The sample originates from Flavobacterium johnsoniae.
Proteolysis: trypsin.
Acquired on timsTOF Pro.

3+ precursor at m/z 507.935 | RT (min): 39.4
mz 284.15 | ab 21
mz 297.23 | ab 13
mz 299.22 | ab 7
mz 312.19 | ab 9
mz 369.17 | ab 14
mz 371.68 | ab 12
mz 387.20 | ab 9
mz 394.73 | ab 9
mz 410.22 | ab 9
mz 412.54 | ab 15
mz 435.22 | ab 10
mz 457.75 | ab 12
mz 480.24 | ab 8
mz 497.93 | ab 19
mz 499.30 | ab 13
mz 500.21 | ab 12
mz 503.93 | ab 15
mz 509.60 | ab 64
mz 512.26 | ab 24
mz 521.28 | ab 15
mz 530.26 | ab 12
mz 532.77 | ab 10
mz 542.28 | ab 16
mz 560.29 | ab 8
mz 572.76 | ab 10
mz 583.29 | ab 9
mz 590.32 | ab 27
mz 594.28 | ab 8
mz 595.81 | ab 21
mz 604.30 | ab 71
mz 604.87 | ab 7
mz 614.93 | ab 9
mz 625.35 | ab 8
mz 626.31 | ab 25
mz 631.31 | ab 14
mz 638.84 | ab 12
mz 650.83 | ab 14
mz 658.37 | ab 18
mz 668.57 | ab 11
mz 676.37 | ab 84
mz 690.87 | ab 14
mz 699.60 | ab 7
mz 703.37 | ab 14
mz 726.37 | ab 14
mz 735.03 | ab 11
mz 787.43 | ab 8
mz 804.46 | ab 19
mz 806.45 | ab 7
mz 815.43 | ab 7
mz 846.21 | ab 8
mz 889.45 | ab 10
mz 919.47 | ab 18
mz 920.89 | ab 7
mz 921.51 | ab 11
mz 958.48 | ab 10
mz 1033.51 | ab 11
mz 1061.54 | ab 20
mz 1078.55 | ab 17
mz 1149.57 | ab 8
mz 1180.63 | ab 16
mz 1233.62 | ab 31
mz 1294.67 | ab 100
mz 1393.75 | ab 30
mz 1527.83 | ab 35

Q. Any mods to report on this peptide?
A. Modifications to report: none.

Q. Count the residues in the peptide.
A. Length: 14 residues.

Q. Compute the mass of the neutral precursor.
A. Applying (m/z − 1.00728) × 3 yields 1520.783 Da.

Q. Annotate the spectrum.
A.
- 480.24: y4
- 676.37: y6 +PV
- 804.46: y7 +K
- 590.32: y10^2 +FLD
- 1294.67: y11 +D
- 1393.75: y12 +V
- 658.37: y6-H2O
- 787.43: y7-NH3
- 638.84: y11-H2O^2
- 530.26: int(PVAFD)

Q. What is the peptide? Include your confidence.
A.
1) GAVDFLDKPVAFDK, 0.99

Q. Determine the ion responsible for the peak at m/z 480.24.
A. The peak at m/z 480.24 is y4: the last 4 residues (AFDK), charge 1+.

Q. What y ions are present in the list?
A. y4, y6, y7, y10, y11 and y12.